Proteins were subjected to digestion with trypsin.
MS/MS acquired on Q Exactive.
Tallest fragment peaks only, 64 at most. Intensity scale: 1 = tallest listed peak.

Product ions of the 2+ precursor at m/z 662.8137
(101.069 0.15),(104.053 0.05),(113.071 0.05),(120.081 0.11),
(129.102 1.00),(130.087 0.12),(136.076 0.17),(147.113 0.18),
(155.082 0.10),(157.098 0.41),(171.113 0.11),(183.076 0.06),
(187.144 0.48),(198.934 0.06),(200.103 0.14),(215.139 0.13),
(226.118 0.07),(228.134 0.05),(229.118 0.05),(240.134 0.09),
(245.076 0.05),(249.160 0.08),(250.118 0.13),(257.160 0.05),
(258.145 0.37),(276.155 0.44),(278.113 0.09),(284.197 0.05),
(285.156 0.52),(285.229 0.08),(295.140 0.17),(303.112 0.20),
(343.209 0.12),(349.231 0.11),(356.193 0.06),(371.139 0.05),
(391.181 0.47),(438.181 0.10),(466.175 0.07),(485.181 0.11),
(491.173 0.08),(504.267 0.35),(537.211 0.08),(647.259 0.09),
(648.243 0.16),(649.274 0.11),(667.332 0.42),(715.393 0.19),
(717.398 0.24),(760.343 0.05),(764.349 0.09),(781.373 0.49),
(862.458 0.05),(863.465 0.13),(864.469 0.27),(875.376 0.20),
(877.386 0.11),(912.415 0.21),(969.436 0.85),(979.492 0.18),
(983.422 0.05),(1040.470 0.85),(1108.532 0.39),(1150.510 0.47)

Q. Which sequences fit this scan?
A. GVQAGMNYLDEK, probability 99%

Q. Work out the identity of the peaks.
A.
m/z 104.053: imm. M
m/z 129.102: a(2)
m/z 130.087: y(1)-NH3
m/z 136.076: imm. Y
m/z 147.113: y(1)
m/z 157.098: b(2)
m/z 200.103: internal QA
m/z 228.134: internal VQ
m/z 229.118: internal LD
m/z 245.076: internal DE
m/z 250.118: internal NY-CO
m/z 257.160: a(3)
m/z 258.145: y(2)-H2O
m/z 276.155: y(2)
m/z 278.113: internal NY
m/z 285.156: b(3)
m/z 303.112: internal GMN
m/z 356.193: b(4)
m/z 391.181: y(3)
m/z 466.175: internal GMNY
m/z 504.267: y(4)
m/z 667.332: y(5)
m/z 764.349: y(6)-NH3
m/z 781.373: y(6)
m/z 912.415: y(7)
m/z 969.436: y(8)
m/z 1040.470: y(9)
m/z 1150.510: y(10)-H2O

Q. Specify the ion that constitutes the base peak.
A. m/z 129.102: a(2), the first 2 residues (GV), charge 1+, minus CO.

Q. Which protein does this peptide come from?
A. Elongation factor 4 (lepA, A0A0B7GSE2, Treponema phagedenis), residues 430 to 441.

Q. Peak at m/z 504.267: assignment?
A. It is y(4) at m/z 504.267: the last 4 residues (LDEK), charge 1+.

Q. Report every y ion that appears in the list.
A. y1, y2, y3, y4, y5, y6, y7, y8 and y9.